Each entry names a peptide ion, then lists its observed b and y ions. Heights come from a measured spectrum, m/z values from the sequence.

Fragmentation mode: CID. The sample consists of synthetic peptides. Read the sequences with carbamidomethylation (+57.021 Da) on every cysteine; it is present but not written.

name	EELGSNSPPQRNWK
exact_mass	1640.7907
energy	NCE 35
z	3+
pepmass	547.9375
mass,Abundance,Ion
259.092,1,b2
414.727,1,y6++
463.254,16,y7++
506.770,23,y8++
563.791,21,y9++
607.307,16,y10++
635.818,100,y11++
692.360,26,y12++
911.411,7,b9

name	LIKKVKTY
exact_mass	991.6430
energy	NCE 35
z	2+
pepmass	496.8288
mass,Abundance,Ion
182.081,8,y1
227.175,14,b2
242.186,2,b4++
283.129,23,y2
355.768,39,b6++
383.745,79,y6++
406.292,33,b7++
411.224,14,y3
440.287,32,y7++
483.365,8,b4
510.292,11,y4
582.434,22,b5
638.387,52,y5
710.529,31,b6
766.482,100,y6
811.576,5,b7
879.566,4,y7

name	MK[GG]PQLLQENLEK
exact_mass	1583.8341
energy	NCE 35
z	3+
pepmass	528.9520
mass,Abundance,Ion
276.155,4,y2
300.152,4,b4++
356.694,21,b5++
374.186,14,b2
380.695,17,y6++
389.239,3,y3
413.236,100,b6++
437.237,27,y7++
471.238,6,b3
477.265,21,b7++
493.779,9,y8++
503.282,25,y4
541.787,5,b8++
557.809,5,y9++
598.808,3,b9++
599.297,15,b4
606.335,31,y10++
632.325,32,y5
655.350,10,b10++
712.381,43,b5
719.872,25,b11++
727.404,8,y11++
760.384,90,y6
825.465,9,b6
873.468,11,y7